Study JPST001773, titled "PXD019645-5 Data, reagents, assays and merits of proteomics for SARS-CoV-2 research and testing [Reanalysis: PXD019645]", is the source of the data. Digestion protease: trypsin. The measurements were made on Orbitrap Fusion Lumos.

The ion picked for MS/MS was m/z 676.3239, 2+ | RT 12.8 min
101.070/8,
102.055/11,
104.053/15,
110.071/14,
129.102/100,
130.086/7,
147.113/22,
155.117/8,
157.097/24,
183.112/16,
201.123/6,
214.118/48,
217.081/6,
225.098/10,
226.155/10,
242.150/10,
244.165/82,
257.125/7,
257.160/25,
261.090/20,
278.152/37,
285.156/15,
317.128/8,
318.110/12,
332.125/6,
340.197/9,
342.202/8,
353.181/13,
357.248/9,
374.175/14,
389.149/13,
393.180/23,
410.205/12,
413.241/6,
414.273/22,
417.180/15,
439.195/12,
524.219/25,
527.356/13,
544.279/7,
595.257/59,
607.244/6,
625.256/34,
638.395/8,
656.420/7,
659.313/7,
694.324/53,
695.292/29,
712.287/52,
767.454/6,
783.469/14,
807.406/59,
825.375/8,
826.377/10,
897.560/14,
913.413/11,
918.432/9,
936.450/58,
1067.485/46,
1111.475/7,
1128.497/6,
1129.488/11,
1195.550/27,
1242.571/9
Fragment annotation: 147.113 = y1, 278.152 = y2, 393.180 = y3, 524.219 = y4, 595.257 = y5, 694.324 = y6, 807.406 = y7, 936.450 = y8, 1067.485 = y9, 1195.550 = y11, 157.097 = b2, 214.118 = b3, 285.156 = b4, 130.086 = y1-17, 918.432 = y8-18, 129.102 = a2, 257.160 = a4, 261.090 = internal-ME, 318.110 = internal-AMD, 332.125 = internal-AME, 342.202 = internal-EIV, 374.175 = internal-MEI, 389.149 = internal-GAME, 413.241 = internal-EIVA, 417.180 = internal-VAMD, 102.055 = Imm-E, 104.053 = Imm-M
Sequence: GVGAMEIVAMDMK (confident)
Intensity explained: 59%
Bond coverage: 11 of 12
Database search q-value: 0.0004
Precursor neutral mass: 1350.633 Da